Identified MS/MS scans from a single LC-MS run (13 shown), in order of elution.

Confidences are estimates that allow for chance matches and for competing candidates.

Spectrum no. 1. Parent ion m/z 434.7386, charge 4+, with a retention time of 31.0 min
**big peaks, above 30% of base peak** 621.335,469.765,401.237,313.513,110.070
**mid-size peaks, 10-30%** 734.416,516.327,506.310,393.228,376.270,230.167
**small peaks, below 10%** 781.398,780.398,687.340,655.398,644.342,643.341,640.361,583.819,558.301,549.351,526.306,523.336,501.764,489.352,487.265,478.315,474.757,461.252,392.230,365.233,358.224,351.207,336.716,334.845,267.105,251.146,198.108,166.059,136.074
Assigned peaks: 110.070: H immonium, 136.074: Y immonium, 230.167: cleaved tag, 251.146: internal-IH, 267.105: internal-HE, 334.845: y6³⁺, 365.233: a1, 376.270: y1, 393.228: b1, 469.765: y6-CH4SO²⁺, 478.315: a2, 501.764: y6²⁺, 506.310: b2, 516.327: y3-CH4SO, 526.306: y7-CH4SO²⁺, 558.301: y7²⁺, 621.335: b3, 734.416: b4
Proposed peptide: (tmt)-YLDIHERM(ox)GK(tmt), very high, 99%
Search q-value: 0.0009; From protein: Mitochondrial import inner membrane translocase subunit Tim10 (Timm10, P62073)

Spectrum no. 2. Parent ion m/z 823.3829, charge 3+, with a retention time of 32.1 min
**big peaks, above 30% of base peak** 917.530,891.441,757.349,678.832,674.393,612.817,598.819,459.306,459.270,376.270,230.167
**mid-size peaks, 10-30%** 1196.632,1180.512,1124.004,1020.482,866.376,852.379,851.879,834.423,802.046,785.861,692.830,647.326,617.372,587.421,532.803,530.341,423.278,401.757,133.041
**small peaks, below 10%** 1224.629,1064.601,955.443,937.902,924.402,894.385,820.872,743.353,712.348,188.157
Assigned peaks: 133.041: C(cam) immonium, 230.167: cleaved tag, 376.270: y1, 401.757: b3²⁺, 459.270: b4²⁺, 459.306: y2-CH4SO, 530.341: y3-CH4SO, 532.803: b5²⁺, 587.421: b1, 612.817: b6²⁺, 617.372: y4-CH4SO, 674.393: y5-CH4SO, 692.830: b7²⁺, 757.349: b8²⁺, 785.861: b9²⁺, 802.046: precursor-CH4SO³⁺, 834.423: y6-CH4SO, 891.441: y7-CH4SO, 894.385: b11²⁺, 917.530: b4, 937.902: b12²⁺, 955.443: y7, 1020.482: y8-CH4SO, 1064.601: b5, 1180.512: y9-CH4SO, 1196.632: a6, 1224.629: b6
Proposed peptide: (tmt)-K(tmt)SQDFC(cam)C(cam)EGC(cam)GSAM(ox)K(tmt), very high, 99%
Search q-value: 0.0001; From protein: Ubiquitin-conjugating enzyme E2 J1 (Ube2j1, Q9JJZ4)

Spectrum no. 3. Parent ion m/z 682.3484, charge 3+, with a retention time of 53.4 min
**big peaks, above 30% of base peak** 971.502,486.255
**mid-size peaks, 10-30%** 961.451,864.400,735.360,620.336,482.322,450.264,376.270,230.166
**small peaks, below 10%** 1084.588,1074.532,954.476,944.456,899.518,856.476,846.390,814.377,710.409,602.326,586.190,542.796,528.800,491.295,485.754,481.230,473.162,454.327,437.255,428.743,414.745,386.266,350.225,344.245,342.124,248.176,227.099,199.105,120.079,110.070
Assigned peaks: 199.105: internal-PE-CO, 227.099: internal-PE, 230.166: cleaved tag, 342.124: internal-PED, 376.270: y1, 386.266: b1, 428.743: b5²⁺, 473.162: internal-PMED, 481.230: y6²⁺, 482.322: b2-NH3, 486.255: b6²⁺, 491.295: y2, 542.796: b7²⁺, 586.190: internal-PEDED, 602.326: y3-H2O, 620.336: y3, 710.409: b4-NH3, 735.360: y4, 846.390: y5-H2O, 856.476: b5, 864.400: y5, 954.476: b6-NH3, 961.451: y6, 971.502: b6, 1074.532: y7, 1084.588: b7
Proposed peptide: (tmt)-RIPMEDIPEDEDK(tmt), very high, 99%
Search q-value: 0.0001; From protein: 1-acyl-sn-glycerol-3-phosphate acyltransferase delta (Agpat4, Q8K4X7)

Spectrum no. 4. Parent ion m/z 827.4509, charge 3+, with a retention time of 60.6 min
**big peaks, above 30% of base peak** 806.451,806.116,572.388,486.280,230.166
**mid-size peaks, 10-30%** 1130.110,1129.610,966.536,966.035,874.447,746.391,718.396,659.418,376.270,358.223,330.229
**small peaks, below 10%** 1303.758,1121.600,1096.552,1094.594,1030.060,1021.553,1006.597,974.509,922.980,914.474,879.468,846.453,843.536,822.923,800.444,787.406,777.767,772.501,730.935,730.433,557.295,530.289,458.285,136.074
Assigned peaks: 136.074: Y immonium, 230.166: cleaved tag, 330.229: a1, 358.223: b1, 376.270: y1, 458.285: a2, 486.280: b2, 572.388: y3, 659.418: y4, 718.396: a4, 730.433: y11²⁺, 730.935: y11²⁺ isotope, 746.391: b4, 772.501: y5, 806.116: precursor-CH4SO³⁺, 806.451: precursor-CH4SO³⁺ isotope, 843.536: y6, 846.453: a5, 874.447: b5, 1006.597: y7, 1303.758: y10
Proposed peptide: (tmt)-QQPYQM(ox)RPSLYALSPVK(tmt), very high, 99%
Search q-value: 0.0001; From protein: Synaptopodin (Synpo, Q8CC35)

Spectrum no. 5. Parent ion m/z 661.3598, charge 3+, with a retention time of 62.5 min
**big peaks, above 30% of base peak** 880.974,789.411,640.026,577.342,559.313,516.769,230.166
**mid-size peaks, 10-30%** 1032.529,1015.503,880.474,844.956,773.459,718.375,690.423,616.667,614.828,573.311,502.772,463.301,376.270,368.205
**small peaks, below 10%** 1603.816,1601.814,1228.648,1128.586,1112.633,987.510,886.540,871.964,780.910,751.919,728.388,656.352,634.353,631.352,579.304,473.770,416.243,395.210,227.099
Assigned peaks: 230.166: cleaved tag, 368.205: b3²⁺, 376.270: y1, 395.210: b4-NH3²⁺, 416.243: b1, 463.301: y2, 516.769: b6²⁺, 573.311: b7²⁺, 577.342: y3, 579.304: b2, 640.026: precursor-CH4SO³⁺, 690.423: y4, 718.375: b3-NH3, 773.459: y5-CH4SO, 789.411: b4-NH3, 886.540: y6-CH4SO, 1015.503: b6-NH3, 1032.529: b6, 1112.633: y8-CH4SO, 1128.586: b7-NH3, 1228.648: b8-CH4SO
Proposed peptide: (tmt)-WYRAPEIM(ox)LNSK(tmt), very high, 99%
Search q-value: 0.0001

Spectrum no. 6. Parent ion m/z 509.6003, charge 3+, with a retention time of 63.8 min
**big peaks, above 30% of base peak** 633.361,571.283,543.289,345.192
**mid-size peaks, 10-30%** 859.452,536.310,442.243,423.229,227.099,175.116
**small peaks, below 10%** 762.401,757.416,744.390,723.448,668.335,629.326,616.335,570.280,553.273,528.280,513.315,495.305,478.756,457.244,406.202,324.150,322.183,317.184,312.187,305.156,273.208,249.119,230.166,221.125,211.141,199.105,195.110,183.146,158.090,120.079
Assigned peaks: 120.079: F immonium, 158.090: y1-NH3, 175.116: y1, 183.146: internal-PL-CO, 195.110: internal-PP, 199.105: internal-PE-CO, 211.141: internal-PL, 221.125: internal-TF-CO, 227.099: internal-PE, 230.166: cleaved tag, 249.119: internal-TF, 305.156: y2-NH3, 312.187: internal-PLT, 317.184: y5²⁺, 322.183: y2, 324.150: internal-PEP, 345.192: b1, 406.202: y3-NH3, 423.229: y3, 442.243: b2, 478.756: y8²⁺, 536.310: y4, 543.289: a3, 553.273: b3-H2O, 571.283: b3, 616.335: y5-NH3, 633.361: y5, 668.335: b4, 744.390: y6-H2O, 762.401: y6, 859.452: y7
Proposed peptide: (tmt)-DPEPPEPLTFR, very high, 99%
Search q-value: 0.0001; From protein: Protein bassoon (Bsn, O88737)

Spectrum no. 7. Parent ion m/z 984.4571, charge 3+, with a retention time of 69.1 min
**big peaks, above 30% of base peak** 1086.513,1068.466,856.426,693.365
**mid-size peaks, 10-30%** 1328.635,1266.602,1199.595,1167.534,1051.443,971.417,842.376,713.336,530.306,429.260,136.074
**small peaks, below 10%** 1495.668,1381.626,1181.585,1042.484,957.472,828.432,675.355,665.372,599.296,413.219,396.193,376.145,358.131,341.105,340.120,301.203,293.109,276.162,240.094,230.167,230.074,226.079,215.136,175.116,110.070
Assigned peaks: 110.070: H immonium, 136.074: Y immonium, 175.116: y1, 215.136: internal-TL, 230.074: internal-ND, 230.167: cleaved tag, 276.162: y2, 293.109: internal-YE, 301.203: b1, 358.131: internal-QND, 396.193: y3-NH3, 413.219: y3, 429.260: b2, 530.306: b3, 599.296: y4, 665.372: a4, 675.355: b4-H2O, 693.365: b4, 713.336: y5, 828.432: a5, 842.376: y6, 856.426: b5, 971.417: y7, 1051.443: y8-NH3, 1068.466: y8, 1086.513: b7, 1167.534: y9, 1181.585: b8-H2O, 1199.595: b8, 1266.602: y10, 1328.635: b9, 1381.626: y11, 1495.668: y12
Proposed peptide: (tmt)-AQTYYETLEQNDVVPEENWHTR, very high, 99%
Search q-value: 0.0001; From protein: DENN domain-containing protein 5A (Dennd5a, Q6PAL8)

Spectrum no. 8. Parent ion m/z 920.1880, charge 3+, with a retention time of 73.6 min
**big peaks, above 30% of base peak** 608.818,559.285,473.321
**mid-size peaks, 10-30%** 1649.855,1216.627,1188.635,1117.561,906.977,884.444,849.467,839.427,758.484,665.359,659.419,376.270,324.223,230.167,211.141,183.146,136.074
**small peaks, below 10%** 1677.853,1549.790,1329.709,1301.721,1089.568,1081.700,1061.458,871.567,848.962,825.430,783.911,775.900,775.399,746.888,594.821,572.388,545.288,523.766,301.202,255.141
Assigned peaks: 136.074: Y immonium, 183.146: internal-PL-CO, 211.141: internal-PL, 230.167: cleaved tag, 324.223: internal-PLL, 376.270: y1, 473.321: y2, 523.766: b9²⁺, 559.285: b10²⁺, 572.388: y3, 608.818: b11²⁺, 659.419: y4, 665.359: b12²⁺, 746.888: b13²⁺, 758.484: y5, 775.399: b14²⁺, 775.900: b14²⁺ isotope, 839.427: b15²⁺, 871.567: y6, 1081.700: y8, 1089.568: a10, 1117.561: b10, 1188.635: a11, 1216.627: b11, 1301.721: a12, 1329.709: b12, 1549.790: b14, 1649.855: a15, 1677.853: b15
Proposed peptide: (tmt)-SRPSSASSGAVLYGQPLLVSVPK(tmt), very high, 99%
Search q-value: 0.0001; From protein: Ubiquitin carboxyl-terminal hydrolase 4 (Usp4, P35123)

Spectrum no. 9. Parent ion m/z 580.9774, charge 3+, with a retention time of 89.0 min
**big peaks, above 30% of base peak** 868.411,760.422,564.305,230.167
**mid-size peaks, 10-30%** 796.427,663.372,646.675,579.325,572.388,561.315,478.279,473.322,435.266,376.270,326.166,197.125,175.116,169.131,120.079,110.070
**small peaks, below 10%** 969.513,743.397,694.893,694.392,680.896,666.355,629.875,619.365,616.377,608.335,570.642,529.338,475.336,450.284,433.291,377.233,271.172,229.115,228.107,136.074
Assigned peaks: 120.079: F immonium, 169.131: internal-PV-CO, 175.116: y1, 197.125: internal-PV, 229.115: internal-DI, 230.167: cleaved tag, 271.172: y2-NH3, 326.166: internal-DIP, 377.233: b1, 435.266: y3, 450.284: a2, 478.279: b2, 561.315: b3-H2O, 564.305: y4, 579.325: b3, 663.372: y5, 666.355: b4, 743.397: y6-NH3, 760.422: y6, 868.411: b6
Proposed peptide: (tmt)-FTTSSDIPVEFIR, very high, 99%
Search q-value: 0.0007; From protein: Protein C3orf33 homolog (Q8BN57)

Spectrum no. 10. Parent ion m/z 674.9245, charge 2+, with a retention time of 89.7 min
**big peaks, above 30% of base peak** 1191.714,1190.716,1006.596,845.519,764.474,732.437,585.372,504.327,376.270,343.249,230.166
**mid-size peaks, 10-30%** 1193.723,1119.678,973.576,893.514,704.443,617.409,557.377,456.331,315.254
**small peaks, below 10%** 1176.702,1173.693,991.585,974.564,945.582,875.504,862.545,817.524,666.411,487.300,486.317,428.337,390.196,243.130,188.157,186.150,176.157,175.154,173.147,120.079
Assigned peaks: 120.079: F immonium, 230.166: cleaved tag, 243.130: internal-LE, 315.254: a1, 343.249: b1, 376.270: y1, 390.196: internal-LEF, 428.337: a2, 456.331: b2, 486.317: y2-H2O, 487.300: y2-NH3, 504.327: y2, 557.377: a3, 585.372: b3, 617.409: y3, 666.411: precursor-NH3²⁺, 704.443: a4, 732.437: b4, 764.474: y4, 817.524: a5, 845.519: b5, 875.504: y5-H2O, 893.514: y5, 945.582: a6, 973.576: b6, 1006.596: y6
Proposed peptide: (tmt)-LLEFIQK(tmt), very high, 99%
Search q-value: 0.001; From protein: Elongator complex protein 4 (Elp4, Q9ER73)

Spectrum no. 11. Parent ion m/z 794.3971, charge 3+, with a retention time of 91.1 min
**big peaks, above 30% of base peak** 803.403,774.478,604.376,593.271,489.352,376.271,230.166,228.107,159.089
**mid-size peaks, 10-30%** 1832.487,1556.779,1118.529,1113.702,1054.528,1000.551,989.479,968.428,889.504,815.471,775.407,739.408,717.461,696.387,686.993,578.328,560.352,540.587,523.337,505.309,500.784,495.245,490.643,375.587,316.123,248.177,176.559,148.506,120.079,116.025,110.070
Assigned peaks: 159.089: W immonium, 230.166: cleaved tag, 316.123: internal-WE, 376.271: y1, 489.352: y2, 593.271: b3, 604.376: y3, 717.461: y4, 739.408: b5-CH4SO, 774.478: y5, 775.407: a5, 803.403: b5, 889.504: y6, 989.479: b6, 1054.528: b7-CH4SO, 1118.529: b7
Proposed peptide: (tmt)-EM(ox)SPLWEM(ox)VQDGIDLK(tmt), very high, 99%
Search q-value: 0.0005; From protein: Cysteine desulfurase (Nfs1, Q9Z1J3)

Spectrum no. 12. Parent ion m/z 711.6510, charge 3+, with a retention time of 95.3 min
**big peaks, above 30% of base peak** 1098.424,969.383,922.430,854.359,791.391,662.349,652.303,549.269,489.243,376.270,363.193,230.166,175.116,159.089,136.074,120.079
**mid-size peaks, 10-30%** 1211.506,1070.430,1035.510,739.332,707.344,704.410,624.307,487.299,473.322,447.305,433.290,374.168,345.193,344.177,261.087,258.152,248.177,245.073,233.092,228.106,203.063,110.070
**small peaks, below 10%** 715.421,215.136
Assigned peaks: 136.074: Y immonium, 159.089: W immonium, 175.116: y1, 203.063: internal-SD, 230.166: cleaved tag, 233.092: internal-ME-CO, 245.073: internal-DE, 258.152: y2-H2O, 261.087: internal-ME, 345.193: b1, 363.193: y3, 374.168: internal-EIM, 489.243: b3, 549.269: y4, 624.307: a4, 652.303: b4, 662.349: y5, 739.332: b5, 791.391: y6, 854.359: b6, 922.430: y7, 969.383: b7, 1035.510: y8, 1070.430: a8, 1098.424: b8, 1211.506: b9
Proposed peptide: (tmt)-DSGYSDDEIMELWSTR, very high, 99%
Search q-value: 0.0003; From protein: Pogo transposable element with ZNF domain (Pogz, Q8BZH4)

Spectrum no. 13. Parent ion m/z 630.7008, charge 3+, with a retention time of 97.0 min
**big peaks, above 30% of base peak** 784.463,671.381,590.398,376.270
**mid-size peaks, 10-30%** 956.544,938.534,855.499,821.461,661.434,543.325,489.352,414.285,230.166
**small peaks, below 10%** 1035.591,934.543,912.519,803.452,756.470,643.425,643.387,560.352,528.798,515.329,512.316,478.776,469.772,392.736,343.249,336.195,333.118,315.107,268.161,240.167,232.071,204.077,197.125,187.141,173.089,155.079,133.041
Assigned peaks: 133.041: C(cam) immonium, 155.079: internal-AT-H2O, 173.089: internal-AT, 204.077: internal-C(cam)A-CO, 230.166: cleaved tag, 232.071: internal-C(cam)A, 315.107: internal-C(cam)AT-H2O, 333.118: internal-C(cam)AT, 343.249: b1, 376.270: y1, 414.285: b2, 489.352: y2, 515.329: a3, 543.325: b3, 590.398: y3, 643.387: a4, 643.425: y4-H2O, 661.434: y4, 671.381: b4, 756.470: a5, 784.463: b5, 803.452: y5-H2O, 821.461: y5, 855.499: b6, 934.543: y6, 938.534: b7-H2O, 956.544: b7, 1035.591: y7
Proposed peptide: (tmt)-LAEQIATLC(cam)ATLK(tmt), very high, 99%
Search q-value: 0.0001; From protein: Syntaxin-binding protein 1 (Stxbp1, O08599)

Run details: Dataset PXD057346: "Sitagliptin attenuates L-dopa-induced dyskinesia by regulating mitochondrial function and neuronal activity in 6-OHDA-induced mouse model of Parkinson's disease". Sample origin: Mus musculus. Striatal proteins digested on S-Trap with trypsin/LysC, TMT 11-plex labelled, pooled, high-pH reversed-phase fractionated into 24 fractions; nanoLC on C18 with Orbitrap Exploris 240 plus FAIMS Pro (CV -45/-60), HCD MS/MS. Recorded for this sample: run type: fraction series; material: striatum; mixed conditions: vehicle + L-dopa and sitagliptin + L-dopa; fraction: fraction 01. The sample was digested using trypsin. For these measurements the instrument was Orbitrap Exploris 240 and fragmentation was done by HCD.